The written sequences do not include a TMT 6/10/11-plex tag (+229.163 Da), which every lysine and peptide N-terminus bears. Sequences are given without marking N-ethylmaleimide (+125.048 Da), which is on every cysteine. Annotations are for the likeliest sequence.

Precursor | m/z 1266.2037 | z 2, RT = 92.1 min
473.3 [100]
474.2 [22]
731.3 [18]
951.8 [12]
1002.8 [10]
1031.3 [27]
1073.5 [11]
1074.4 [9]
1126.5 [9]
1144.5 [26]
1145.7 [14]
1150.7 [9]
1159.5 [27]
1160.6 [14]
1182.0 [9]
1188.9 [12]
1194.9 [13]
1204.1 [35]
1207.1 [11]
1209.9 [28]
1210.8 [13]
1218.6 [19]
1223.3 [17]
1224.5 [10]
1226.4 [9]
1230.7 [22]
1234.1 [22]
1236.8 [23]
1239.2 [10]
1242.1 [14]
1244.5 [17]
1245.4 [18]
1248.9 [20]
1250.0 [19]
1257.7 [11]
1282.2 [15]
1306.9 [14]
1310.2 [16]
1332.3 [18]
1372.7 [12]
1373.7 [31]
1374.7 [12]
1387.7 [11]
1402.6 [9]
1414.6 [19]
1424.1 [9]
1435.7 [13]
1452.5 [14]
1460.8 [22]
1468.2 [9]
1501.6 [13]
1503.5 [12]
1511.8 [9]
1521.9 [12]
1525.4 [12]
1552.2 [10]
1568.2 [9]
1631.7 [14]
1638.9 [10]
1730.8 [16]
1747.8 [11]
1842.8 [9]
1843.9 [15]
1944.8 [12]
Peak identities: 473.3 y2; 1159.5 y8; 1387.7 y10; 731.3 b5; 1031.3 b8; 1144.5 b9; 1372.7 b11; 1501.6 b12; 1842.8 b15; 1126.5 b9-H2O; 474.2 y2 iso1; 1145.7 b9 iso1; 1160.6 y8 iso1
Best hit: VSVSESNVLLDEEVLTDPK
Confidence in the match: 90%
PTMs: only the fixed ones
Precursor mass error: +5.7 ppm
Matched intensity: 29%
Bonds covered: 7 of 18
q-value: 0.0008
Source protein: Neurofibromin (Nf1, Q04690)
Precursor neutral mass: 2530.393 Da
Order not shown by the fragments: V1-E5, S6-V8, L10-D11, E13-L15, T16-D17, P18-K19

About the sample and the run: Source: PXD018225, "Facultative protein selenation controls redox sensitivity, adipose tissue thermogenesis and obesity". The specimen is from Mus musculus. The proteins underwent trypsin digestion. Which instrument and fragmentation? LTQ Orbitrap Velos and CID. Fragments were measured at unit resolution, so match them within 0.5 m/z.